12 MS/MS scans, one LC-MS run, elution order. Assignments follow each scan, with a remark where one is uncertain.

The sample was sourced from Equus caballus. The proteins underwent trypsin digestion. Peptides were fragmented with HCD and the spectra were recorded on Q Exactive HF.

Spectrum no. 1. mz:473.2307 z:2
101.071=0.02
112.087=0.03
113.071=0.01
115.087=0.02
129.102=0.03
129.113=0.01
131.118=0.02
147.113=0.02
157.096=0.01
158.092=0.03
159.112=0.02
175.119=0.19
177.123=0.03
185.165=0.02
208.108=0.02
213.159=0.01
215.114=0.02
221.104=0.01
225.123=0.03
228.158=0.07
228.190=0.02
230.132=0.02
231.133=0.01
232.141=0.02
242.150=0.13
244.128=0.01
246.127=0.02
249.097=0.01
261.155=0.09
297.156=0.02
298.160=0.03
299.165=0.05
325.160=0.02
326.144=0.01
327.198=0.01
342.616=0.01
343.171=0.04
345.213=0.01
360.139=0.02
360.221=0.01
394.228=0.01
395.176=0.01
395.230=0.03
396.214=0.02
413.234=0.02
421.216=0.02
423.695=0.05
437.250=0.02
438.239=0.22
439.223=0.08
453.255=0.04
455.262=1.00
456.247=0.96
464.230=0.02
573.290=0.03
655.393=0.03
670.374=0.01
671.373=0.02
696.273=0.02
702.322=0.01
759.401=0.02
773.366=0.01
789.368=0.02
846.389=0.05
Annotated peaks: [(175.119, "y(1) +R"), (573.290, "y(4) +GH(cam)F"), (702.322, "y(5) +E"), (789.368, "y(6) +S"), (846.389, "y(7) +G"), (423.695, "y(7)++"), (157.096, "b(2) +VG"), (244.128, "b(3) +S"), (158.092, "y(1)-NH3"), (129.102, "a(2)"), (464.230, "p-H2O++"), (112.087, "R-NH3 immonium"), (129.113, "R immonium")]
Candidates:
1) VGSEGH(cam)FR: doubtful

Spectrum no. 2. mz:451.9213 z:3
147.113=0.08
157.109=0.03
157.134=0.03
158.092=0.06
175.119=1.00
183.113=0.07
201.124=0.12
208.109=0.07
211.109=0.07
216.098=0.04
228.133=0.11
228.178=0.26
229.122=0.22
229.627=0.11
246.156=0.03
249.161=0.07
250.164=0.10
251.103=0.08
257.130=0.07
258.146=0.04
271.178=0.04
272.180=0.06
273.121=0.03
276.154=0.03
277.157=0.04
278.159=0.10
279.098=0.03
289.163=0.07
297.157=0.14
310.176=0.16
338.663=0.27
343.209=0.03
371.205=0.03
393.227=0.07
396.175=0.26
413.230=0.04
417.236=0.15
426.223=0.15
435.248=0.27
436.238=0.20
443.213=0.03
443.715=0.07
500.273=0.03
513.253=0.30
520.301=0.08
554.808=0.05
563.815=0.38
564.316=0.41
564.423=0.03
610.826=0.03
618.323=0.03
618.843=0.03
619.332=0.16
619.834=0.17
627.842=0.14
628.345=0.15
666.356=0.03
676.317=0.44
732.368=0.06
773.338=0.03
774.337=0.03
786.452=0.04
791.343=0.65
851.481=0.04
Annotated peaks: [(147.113, "y(1) +K"), (276.154, "y(2) +E"), (520.301, "y(8)++"), (563.815, "y(9)++ +S"), (627.842, "y(10)++ +Q"), (228.133, "b(2) +VQ"), (258.146, "y(2)-H2O"), (554.808, "y(9)-H2O++"), (618.843, "y(10)-H2O++"), (619.332, "y(10)-NH3++"), (211.109, "b(2)-NH3"), (297.157, "b(3)-H2O"), (564.316, "y(9)++ isotope"), (619.834, "y(10)-NH3++ isotope"), (628.345, "y(10)++ isotope")]
Candidates:
1) VQSPRPEVK(cam)EK: tentative
2) VQSPRPE(cam)VKEK: doubtful

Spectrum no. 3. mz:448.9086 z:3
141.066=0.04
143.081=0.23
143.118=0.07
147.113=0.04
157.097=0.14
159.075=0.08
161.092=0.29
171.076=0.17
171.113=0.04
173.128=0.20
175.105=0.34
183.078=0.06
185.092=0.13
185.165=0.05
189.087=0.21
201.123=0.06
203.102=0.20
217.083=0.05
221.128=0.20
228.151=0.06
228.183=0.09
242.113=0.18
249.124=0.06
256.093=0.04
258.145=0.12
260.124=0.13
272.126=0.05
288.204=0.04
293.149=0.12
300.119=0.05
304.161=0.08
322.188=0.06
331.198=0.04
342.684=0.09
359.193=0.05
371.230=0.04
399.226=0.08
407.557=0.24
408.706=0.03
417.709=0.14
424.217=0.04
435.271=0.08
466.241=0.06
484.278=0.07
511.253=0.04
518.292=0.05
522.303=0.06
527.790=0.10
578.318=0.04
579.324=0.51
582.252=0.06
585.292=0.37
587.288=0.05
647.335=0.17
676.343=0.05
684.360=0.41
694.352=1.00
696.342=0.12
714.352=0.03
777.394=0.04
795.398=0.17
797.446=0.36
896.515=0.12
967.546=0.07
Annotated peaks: [(288.204, "y(2) +LR"), (585.292, "y(4) +HC(cam)"), (293.149, "y(4)++"), (684.360, "y(5) +V"), (342.684, "y(5)++"), (797.446, "y(6) +I"), (399.226, "y(6)++"), (896.515, "y(7) +V"), (967.546, "y(8) +A"), (484.278, "y(8)++"), (527.790, "y(9)++ +S"), (578.318, "y(10)++ +T"), (189.087, "b(2) +ST"), (171.076, "b(2)-H2O"), (272.126, "b(3)-H2O"), (161.092, "a(2)"), (242.113, "internal TSA-H2O"), (258.145, "internal SAV"), (260.124, "internal TSA"), (359.193, "internal TSAV"), (371.230, "internal SAVI")]
Candidates:
1) STTSAVIVHC(cam)LR picked at isotope +1: confident

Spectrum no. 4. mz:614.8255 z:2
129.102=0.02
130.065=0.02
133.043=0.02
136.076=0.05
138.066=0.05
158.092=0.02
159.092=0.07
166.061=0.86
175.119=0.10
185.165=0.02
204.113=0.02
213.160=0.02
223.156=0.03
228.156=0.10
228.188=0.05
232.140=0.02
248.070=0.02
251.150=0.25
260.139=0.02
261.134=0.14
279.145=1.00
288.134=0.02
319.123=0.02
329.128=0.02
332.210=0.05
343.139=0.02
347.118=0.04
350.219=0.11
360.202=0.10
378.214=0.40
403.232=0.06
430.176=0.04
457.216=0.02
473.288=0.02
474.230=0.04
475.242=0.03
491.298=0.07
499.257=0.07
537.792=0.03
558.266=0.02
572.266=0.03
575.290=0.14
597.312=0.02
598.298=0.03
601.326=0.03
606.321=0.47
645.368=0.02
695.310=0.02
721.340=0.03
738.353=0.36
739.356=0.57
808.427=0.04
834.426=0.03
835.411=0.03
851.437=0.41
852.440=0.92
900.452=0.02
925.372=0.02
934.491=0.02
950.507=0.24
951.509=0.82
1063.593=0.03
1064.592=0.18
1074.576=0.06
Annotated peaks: [(175.119, "y(1) +R"), (232.140, "y(2) +G"), (360.202, "y(3) +Q"), (575.290, "y(5) +TN"), (738.353, "y(6) +Y"), (851.437, "y(7) +I"), (950.507, "y(8) +V"), (1063.593, "y(9) +L"), (166.061, "b(1) +(fo)-H"), (279.145, "b(2) +L"), (378.214, "b(3) +V"), (491.298, "b(4) +I"), (499.257, "b(8)++"), (158.092, "y(1)-NH3"), (457.216, "y(4)-NH3"), (558.266, "y(5)-NH3"), (261.134, "b(2)-H2O"), (473.288, "b(4)-H2O"), (138.066, "a(1)"), (251.150, "a(2)"), (350.219, "a(3)"), (185.165, "internal LV-CO"), (213.160, "internal LV"), (136.076, "Y immonium")]
Candidates:
1) (fo)-HLVIYTNQGR: fairly confident

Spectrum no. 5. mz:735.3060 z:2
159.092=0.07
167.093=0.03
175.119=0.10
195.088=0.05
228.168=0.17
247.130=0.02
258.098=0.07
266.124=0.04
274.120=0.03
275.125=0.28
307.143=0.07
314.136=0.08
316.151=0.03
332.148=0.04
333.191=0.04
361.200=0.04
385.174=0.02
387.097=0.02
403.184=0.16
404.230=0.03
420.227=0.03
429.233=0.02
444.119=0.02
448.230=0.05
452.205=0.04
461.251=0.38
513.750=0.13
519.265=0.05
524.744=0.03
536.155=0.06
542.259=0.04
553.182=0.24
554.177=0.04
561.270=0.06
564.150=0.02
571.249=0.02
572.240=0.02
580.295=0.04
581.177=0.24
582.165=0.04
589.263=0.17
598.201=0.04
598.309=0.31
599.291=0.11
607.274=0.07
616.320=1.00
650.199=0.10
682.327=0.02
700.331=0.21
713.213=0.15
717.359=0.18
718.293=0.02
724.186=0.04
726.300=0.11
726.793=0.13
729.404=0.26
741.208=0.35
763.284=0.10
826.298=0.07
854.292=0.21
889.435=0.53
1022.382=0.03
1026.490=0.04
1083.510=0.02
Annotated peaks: [(175.119, "y(1) +R"), (361.200, "y(2) +W"), (448.230, "y(3) +S"), (519.265, "y(4) +A"), (616.320, "y(5) +P"), (729.404, "y(6) +I"), (889.435, "y(7) +C(cam)"), (1026.490, "y(8) +H"), (513.750, "y(8)++"), (1083.510, "y(9) +G"), (542.259, "y(9)++"), (387.097, "b(3) +C(pyrocam)EN"), (444.119, "b(4) +G"), (581.177, "b(5) +H"), (741.208, "b(6) +C(cam)"), (854.292, "b(7) +I"), (1022.382, "b(9) +PA"), (598.309, "y(5)-H2O"), (564.150, "b(5)-NH3"), (724.186, "b(6)-NH3"), (553.182, "a(5)"), (713.213, "a(6)"), (826.298, "a(7)"), (726.300, "p-H2O++"), (726.793, "p-NH3++"), (167.093, "internal GH-CO"), (195.088, "internal GH"), (274.120, "internal C(cam)I"), (159.092, "W immonium")]
Candidates:
1) C(pyrocam)ENGHC(cam)IPASWR: leaning

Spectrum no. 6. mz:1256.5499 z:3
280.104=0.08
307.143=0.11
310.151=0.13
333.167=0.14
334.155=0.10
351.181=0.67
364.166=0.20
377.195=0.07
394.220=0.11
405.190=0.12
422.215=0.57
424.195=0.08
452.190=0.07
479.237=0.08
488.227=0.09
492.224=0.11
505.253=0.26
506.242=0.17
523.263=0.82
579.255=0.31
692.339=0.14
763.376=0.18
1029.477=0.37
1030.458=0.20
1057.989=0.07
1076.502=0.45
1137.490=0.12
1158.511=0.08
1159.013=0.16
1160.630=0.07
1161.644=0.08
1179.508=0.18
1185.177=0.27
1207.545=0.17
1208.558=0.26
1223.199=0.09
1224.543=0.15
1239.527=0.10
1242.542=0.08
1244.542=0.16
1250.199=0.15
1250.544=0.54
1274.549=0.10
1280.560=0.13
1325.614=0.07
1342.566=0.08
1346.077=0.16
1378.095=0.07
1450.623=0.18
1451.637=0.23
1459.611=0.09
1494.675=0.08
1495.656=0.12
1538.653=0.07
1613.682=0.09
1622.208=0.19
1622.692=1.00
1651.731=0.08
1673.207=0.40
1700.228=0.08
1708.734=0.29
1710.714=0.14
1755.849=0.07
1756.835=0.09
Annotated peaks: [(307.143, "y(2) +C(cam)K"), (364.166, "y(3) +G"), (492.224, "y(4) +Q"), (579.255, "y(5) +S"), (692.339, "y(6) +L"), (763.376, "y(7) +A"), (1076.502, "y(10) +PSE"), (1207.545, "y(11) +M"), (1451.637, "y(13) +N(deam)E"), (1137.490, "y(19)++"), (1342.566, "y(23)++"), (1378.095, "y(24)++ +A"), (1459.611, "y(25)++ +Y"), (1622.692, "y(29)++"), (1673.207, "y(30)++ +T"), (1708.734, "y(31)++ +A"), (1185.177, "y(32)+++ +H"), (351.181, "b(3) +VNH"), (422.215, "b(4) +A"), (523.263, "b(5) +T"), (1158.511, "b(21)++"), (1280.560, "b(23)++ +N(deam)E"), (1346.077, "b(24)++ +M"), (1450.623, "y(25)-H2O++"), (1613.682, "y(29)-H2O++"), (1700.228, "y(31)-NH3++"), (333.167, "b(3)-H2O"), (334.155, "b(3)-NH3"), (405.190, "b(4)-NH3"), (505.253, "b(5)-H2O"), (506.242, "b(5)-NH3"), (394.220, "a(4)"), (1250.199, "p-H2O+++"), (1250.544, "p-NH3+++"), (310.151, "internal HAT"), (424.195, "internal NHAT"), (1159.013, "b(21)++ isotope"), (1208.558, "y(11) isotope")]
Candidates:
1) VNHATPSAAYAHSADRDWYSDN(deam)EMPSEALSQGC(cam)K picked at isotope +1: fairly confident

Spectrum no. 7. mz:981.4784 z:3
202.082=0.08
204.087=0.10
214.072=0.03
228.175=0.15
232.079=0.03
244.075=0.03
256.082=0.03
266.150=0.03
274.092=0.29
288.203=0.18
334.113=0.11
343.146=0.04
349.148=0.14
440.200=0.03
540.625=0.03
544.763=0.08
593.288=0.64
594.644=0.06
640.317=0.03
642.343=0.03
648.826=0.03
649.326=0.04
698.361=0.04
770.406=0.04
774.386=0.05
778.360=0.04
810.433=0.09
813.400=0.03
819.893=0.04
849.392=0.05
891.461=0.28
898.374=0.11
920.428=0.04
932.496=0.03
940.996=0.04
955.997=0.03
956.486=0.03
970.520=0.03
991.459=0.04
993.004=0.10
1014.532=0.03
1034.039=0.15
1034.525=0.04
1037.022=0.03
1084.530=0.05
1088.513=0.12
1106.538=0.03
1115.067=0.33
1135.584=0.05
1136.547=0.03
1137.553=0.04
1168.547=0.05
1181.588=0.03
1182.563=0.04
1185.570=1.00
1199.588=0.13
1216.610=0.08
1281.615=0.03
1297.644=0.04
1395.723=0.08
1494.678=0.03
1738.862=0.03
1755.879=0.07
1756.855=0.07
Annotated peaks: [(288.203, "y(2) +IR"), (778.360, "y(6)"), (849.392, "y(7) +A"), (920.428, "y(8) +A"), (991.459, "y(9) +A"), (1088.513, "y(10) +P"), (544.763, "y(10)++"), (1185.570, "y(11) +P"), (593.288, "y(11)++"), (228.175, "b(2) +VK"), (642.343, "b(6)"), (770.406, "b(7) +Q"), (970.520, "b(9) +SL"), (1199.588, "b(11) +ND"), (648.826, "b(12)++ +P"), (1395.723, "b(13) +V"), (698.361, "b(13)++"), (1755.879, "b(16) +C(cam)TV"), (1168.547, "y(11)-NH3"), (1181.588, "b(11)-H2O"), (1182.563, "b(11)-NH3"), (640.317, "b(12)-NH3++"), (819.893, "b(15)-H2O++"), (1738.862, "b(16)-NH3"), (266.150, "internal PPA"), (649.326, "b(12)++ isotope")]
Candidates:
1) VKGDLEQSLNDPVC(cam)TVPPAAATC(cam)NDIR picked at isotope +2: confident

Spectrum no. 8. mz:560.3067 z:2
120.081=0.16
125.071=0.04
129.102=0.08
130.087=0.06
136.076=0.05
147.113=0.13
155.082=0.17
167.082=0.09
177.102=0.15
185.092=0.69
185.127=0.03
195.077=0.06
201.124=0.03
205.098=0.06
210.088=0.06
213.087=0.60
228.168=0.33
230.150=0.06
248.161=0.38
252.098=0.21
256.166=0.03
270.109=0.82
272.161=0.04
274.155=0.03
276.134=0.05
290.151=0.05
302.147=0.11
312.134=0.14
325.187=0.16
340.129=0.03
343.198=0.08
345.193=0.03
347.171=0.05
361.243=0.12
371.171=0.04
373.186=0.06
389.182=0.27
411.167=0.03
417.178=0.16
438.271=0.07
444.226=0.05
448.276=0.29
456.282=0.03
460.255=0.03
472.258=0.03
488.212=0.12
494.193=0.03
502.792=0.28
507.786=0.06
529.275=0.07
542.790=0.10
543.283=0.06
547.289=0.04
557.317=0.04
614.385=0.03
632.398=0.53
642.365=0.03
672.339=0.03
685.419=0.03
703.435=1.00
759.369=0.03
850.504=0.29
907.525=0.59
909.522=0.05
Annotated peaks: [(147.113, "y(1) +K"), (248.161, "y(2) +T"), (361.243, "y(3) +I"), (448.276, "y(4) +S"), (632.398, "y(6) +AL"), (703.435, "y(7) +A"), (850.504, "y(8) +F"), (907.525, "y(9) +G"), (502.792, "y(10)++ +P"), (213.087, "b(2) +DP"), (270.109, "b(3) +G"), (417.178, "b(4) +F"), (488.212, "b(5) +A"), (672.339, "b(7) +AL"), (759.369, "b(8) +S"), (129.102, "y(1)-H2O"), (130.087, "y(1)-NH3"), (230.150, "y(2)-H2O"), (614.385, "y(6)-H2O"), (685.419, "y(7)-H2O"), (195.077, "b(2)-H2O"), (252.098, "b(3)-H2O"), (185.092, "a(2)"), (389.182, "a(4)"), (155.082, "internal PG"), (177.102, "internal GF-CO"), (185.127, "internal AL"), (201.124, "internal LS"), (205.098, "internal GF"), (256.166, "internal AAL"), (272.161, "internal ALS"), (276.134, "internal GFA"), (290.151, "internal FAA"), (343.198, "internal AALS"), (347.171, "internal GFAA"), (373.186, "internal PGFA"), (444.226, "internal PGFAA"), (120.081, "F immonium")]
Candidates:
1) DPGFAALSITK: confident

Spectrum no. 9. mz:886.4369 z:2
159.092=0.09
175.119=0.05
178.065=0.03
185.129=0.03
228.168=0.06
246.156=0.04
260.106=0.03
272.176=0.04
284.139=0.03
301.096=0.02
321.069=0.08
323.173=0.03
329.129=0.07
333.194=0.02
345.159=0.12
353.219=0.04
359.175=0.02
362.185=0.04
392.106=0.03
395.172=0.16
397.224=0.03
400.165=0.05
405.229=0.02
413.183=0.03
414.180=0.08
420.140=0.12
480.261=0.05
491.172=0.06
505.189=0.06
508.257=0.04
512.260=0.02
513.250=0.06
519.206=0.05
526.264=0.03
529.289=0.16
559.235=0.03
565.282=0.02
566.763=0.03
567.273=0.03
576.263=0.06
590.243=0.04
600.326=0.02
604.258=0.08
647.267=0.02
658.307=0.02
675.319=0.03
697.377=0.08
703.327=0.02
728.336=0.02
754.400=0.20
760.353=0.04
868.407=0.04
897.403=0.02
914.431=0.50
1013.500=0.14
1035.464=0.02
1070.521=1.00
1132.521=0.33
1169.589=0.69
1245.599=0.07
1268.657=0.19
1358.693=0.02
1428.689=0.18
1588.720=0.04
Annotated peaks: [(175.119, "y(1) +R"), (405.229, "y(3) +MV"), (1035.464, "y(8)"), (1132.521, "y(9) +P"), (566.763, "y(9)++"), (1245.599, "y(10) +L"), (1358.693, "y(11) +L"), (413.183, "b(3) +EPW"), (526.264, "b(4) +L"), (395.172, "b(3)-H2O"), (508.257, "b(4)-H2O"), (675.319, "b(11)-NH3++"), (159.092, "W immonium")]
Candidates:
1) EPWLLPSQYHDMVR picked at isotope +1: fairly confident

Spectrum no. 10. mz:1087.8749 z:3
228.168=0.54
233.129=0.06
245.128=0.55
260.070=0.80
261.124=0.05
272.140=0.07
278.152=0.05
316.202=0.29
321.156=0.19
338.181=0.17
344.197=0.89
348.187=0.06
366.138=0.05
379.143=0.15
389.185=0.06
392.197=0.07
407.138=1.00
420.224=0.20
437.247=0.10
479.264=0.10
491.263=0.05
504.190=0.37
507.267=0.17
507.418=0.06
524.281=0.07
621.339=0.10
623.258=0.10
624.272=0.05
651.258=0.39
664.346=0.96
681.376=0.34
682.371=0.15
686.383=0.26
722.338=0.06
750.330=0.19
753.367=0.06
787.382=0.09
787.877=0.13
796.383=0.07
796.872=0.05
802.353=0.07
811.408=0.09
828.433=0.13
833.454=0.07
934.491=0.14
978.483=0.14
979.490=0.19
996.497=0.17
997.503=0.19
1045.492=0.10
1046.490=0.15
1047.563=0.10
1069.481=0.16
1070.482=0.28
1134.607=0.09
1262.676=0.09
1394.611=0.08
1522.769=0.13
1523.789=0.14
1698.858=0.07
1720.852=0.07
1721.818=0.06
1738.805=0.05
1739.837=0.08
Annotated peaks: [(348.187, "y(3) +SNK"), (686.383, "y(6) +PQL"), (833.454, "y(7) +F"), (934.491, "y(8) +T"), (1134.607, "y(10) +SI"), (1262.676, "y(11) +Q"), (1522.769, "y(13) +PY"), (1047.563, "b(8)"), (524.281, "b(8)++"), (753.367, "b(12)++"), (796.872, "b(13)++ +S"), (1739.837, "b(14) +F"), (787.877, "b(13)-H2O++"), (1721.818, "b(14)-H2O")]
Candidates:
1) FNVLHWHIVDDQ(deam)SFPYQSITFPQLSNK: leaning
2) FNVLHWHIVDDQSFPYQSITFPQLSNK picked at isotope +1: doubtful

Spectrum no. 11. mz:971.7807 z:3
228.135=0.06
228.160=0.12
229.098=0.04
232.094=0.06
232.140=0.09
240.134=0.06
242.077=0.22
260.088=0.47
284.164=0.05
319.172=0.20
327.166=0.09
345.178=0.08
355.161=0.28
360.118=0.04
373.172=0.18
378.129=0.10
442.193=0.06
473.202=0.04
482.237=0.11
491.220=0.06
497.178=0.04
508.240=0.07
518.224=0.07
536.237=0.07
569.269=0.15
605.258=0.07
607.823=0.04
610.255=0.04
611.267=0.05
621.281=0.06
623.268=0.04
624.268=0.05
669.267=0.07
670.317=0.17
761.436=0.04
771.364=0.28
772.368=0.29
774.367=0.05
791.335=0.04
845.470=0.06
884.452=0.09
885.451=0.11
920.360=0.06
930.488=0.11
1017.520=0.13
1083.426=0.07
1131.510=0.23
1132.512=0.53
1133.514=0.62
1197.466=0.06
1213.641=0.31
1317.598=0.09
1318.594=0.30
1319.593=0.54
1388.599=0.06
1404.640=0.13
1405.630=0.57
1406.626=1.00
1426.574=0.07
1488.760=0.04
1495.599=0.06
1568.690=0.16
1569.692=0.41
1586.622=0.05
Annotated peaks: [(232.140, "y(2) +GR"), (319.172, "y(3) +S"), (482.237, "y(4) +Y"), (569.269, "y(5) +S"), (670.317, "y(6) +T"), (771.364, "y(7) +T"), (884.452, "y(8) +L"), (1131.510, "y(10) +C(cam)S"), (1317.598, "y(11) +W"), (1404.640, "y(12) +S"), (772.368, "y(7) isotope"), (885.451, "y(8) isotope"), (1132.512, "y(10) isotope"), (1133.514, "y(10) 2nd isotope"), (1318.594, "y(11) isotope"), (1319.593, "y(11) 2nd isotope")]
Candidates:
1) RYFDC(cam)TKDGSLYSWC(cam)SLTTSYSGR picked at isotope +3: fairly confident

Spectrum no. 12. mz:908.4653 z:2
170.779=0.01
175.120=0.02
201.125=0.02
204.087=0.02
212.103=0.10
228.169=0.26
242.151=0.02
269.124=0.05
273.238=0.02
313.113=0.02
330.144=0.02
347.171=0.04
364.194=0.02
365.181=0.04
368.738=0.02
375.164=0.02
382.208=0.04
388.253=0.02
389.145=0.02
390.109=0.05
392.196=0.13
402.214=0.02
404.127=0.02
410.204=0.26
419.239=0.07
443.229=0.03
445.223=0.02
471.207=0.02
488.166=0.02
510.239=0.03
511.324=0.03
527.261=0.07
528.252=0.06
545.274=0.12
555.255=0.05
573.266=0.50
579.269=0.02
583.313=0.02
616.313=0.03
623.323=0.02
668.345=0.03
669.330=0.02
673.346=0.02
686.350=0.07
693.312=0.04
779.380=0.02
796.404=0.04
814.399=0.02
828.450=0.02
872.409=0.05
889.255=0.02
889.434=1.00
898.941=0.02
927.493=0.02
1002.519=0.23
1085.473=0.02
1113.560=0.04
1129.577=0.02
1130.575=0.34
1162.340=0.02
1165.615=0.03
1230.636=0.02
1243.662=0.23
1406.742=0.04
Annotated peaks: [(175.120, "y(1) +R"), (419.239, "y(3) +PF"), (579.269, "y(4) +C(cam)"), (693.312, "y(5) +N"), (889.434, "y(7) +PV"), (445.223, "y(7)++"), (1002.519, "y(8) +I"), (1130.575, "y(9) +Q"), (1243.662, "y(10) +L"), (410.204, "b(4)"), (573.266, "b(5) +Y"), (686.350, "b(6) +L"), (927.493, "b(8) +QI"), (402.214, "y(3)-NH3"), (872.409, "y(7)-NH3"), (392.196, "b(4)-H2O"), (555.255, "b(5)-H2O"), (668.345, "b(6)-H2O"), (669.330, "b(6)-NH3"), (796.404, "b(7)-H2O"), (382.208, "a(4)"), (545.274, "a(5)"), (212.103, "internal PN"), (242.151, "internal LQ"), (269.124, "internal GPN"), (375.164, "internal PNY"), (616.313, "internal PNYLQ")]
Candidates:
1) (fo)-LGPNYLQIPVNC(cam)PFR: fairly confident